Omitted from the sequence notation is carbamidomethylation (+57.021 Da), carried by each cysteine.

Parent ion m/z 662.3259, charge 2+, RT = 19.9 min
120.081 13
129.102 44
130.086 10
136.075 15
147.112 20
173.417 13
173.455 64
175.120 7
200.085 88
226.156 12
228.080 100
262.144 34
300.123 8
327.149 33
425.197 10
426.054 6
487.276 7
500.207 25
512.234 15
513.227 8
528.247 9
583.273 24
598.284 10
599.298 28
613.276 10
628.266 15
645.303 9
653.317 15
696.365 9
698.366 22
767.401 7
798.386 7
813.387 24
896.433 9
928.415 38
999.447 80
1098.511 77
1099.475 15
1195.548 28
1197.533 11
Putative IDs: {"KPSDEAIASYDK": 0.99}
Mods: none
Elemental formula: C57H90N14O22
Error: +1.4 ppm
Cleavages seen: 10 of 11
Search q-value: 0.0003
Protein: D-galactose/methyl-galactoside binding periplasmic protein MglB (mglB, D5RD12)
Location: 128-139
Organism: Fusobacterium nucleatum
Residues whose order the peaks leave open: S3-D4
Annotation:
120.081 13 ?
129.102 44 y1-18
130.086 10 y1-17
136.075 15 immonium Y
147.112 20 y1
173.417 13 ?
173.455 64 ?
175.120 7 ?
200.085 88 ?
226.156 12 b2
228.080 100 ?
262.144 34 y2
300.123 8 ?
327.149 33 ?
425.197 10 y3
426.054 6 ?
487.276 7 ?
500.207 25 ?
512.234 15 y4
513.227 8 ?
528.247 9 ?
583.273 24 y5
598.284 10 y11^2
599.298 28 ?
613.276 10 ?
628.266 15 ?
645.303 9 ?
653.317 15 precursor-18^2
696.365 9 y6
698.366 22 ?
767.401 7 y7
798.386 7 ?
813.387 24 ?
896.433 9 y8
928.415 38 ?
999.447 80 ?
1098.511 77 y10
1099.475 15 ?
1195.548 28 y11
1197.533 11 ?

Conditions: Sample species: Fusobacterium nucleatum subsp. nucleatum ATCC 23726. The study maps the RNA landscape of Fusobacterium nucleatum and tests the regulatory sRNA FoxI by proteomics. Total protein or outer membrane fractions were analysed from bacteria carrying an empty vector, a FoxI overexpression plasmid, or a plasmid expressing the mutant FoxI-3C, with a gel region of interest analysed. Sample conditions: strain: ATCC 23726. Proteins were digested with trypsin. The spectra come from Orbitrap Fusion, and fragmentation was by HCD.